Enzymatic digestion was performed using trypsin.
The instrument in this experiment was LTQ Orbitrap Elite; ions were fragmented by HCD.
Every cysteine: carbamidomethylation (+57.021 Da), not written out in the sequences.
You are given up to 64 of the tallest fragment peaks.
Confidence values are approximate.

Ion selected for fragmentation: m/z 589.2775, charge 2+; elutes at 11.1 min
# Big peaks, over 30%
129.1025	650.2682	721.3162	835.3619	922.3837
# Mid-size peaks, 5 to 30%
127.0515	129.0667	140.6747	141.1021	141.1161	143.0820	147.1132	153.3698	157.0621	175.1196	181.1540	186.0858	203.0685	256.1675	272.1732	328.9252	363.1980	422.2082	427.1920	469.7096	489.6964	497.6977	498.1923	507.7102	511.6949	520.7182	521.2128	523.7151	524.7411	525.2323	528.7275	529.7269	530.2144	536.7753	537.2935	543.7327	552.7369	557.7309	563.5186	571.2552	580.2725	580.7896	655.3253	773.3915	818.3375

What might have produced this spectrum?
AALSNAGDDSTR
How sure: high, 99%
Competing matches: none found

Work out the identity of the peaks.
922.3837 -> y9 | 650.2682 -> y6 | 835.3619 -> y8 | 721.3162 -> y7 | 175.1196 -> y1 | 143.0820 -> b2 | 580.2725 -> p-18^2 | 256.1675 -> b3 | 818.3375 -> y8-17 | 363.1980 -> y3

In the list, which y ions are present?
y1, y3, y6, y7, y8 and y9.

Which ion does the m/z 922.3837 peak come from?
mz=922.3837; ion=y9; description=the last 9 residues (SNAGDDSTR), charge 1+